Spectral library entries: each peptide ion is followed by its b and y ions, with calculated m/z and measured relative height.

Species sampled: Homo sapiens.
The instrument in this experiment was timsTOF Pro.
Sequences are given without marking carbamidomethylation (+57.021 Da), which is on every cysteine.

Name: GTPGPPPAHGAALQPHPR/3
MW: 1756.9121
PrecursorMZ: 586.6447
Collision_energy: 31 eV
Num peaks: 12
506.283 100 y4
626.339 75 y12²⁺
634.342 56 y5
674.865 86 y13²⁺
675.352 52 b15²⁺
723.392 60 y14²⁺
751.902 47 y15²⁺
800.429 34 y16²⁺
818.463 7 y7
946.522 61 y9
1083.581 15 y10
1251.671 60 y12

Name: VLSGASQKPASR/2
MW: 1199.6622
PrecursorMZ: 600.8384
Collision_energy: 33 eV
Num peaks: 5
430.241 100 y4
686.394 57 y6
773.426 61 y7
901.485 37 y9
988.517 57 y10

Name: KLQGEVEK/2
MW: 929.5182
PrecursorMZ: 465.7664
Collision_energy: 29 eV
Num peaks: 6
504.266 36 y4
556.309 33 b5
561.288 83 y5
655.377 24 b6
689.346 58 y6
802.430 100 y7